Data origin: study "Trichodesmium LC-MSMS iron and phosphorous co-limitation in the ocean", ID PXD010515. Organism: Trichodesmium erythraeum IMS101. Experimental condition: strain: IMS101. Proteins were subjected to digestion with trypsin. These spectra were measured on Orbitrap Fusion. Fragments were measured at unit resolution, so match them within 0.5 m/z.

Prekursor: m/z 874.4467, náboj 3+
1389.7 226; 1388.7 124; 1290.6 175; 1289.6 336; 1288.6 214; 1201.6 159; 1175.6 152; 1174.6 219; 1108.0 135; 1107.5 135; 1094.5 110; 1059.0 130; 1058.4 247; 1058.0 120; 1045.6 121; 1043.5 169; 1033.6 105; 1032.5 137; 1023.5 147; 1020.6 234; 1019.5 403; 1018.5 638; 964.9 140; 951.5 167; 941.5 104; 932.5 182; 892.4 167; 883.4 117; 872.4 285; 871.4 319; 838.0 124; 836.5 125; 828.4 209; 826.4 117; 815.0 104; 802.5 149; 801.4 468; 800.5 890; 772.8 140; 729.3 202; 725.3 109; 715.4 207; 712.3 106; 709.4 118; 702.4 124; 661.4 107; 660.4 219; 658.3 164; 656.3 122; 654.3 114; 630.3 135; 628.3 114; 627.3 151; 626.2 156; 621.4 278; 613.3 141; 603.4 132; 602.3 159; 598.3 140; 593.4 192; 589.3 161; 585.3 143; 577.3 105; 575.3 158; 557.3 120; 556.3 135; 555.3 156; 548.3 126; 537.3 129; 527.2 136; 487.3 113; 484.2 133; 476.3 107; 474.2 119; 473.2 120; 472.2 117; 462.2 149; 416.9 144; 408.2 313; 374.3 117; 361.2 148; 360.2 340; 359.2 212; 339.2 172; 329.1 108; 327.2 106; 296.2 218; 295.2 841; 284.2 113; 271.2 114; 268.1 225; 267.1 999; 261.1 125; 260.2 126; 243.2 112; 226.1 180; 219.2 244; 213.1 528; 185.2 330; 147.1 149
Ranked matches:
  FFIVADGMGGHTGGLEASTIATEVIK | 99%
PTMs: none | Formula: C117H185N29O37S | Precursor error: -0.9 ppm | Explained intensity: 22% | Bond coverage: 12 of 25 | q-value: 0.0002 | Protein match: Protein serine/threonine phosphatases (Tery_3297, Q10ZB9) | Observed mass: 2620.318 Da
Peak labels:
147.1: y(1)
243.2: y(2)-NH3
260.2: y(2)
267.1: a(2)
295.2: b(2)
359.2: y(3)
408.2: b(3)
589.3: y(5)
660.4: y(6)
661.4: y(6) iso1
871.4: y(18)++
964.9: y(20)++
1032.5: y(10)
1033.6: y(10) iso1
1058.0: y(22)++
1107.5: y(23)++
1388.7: y(14)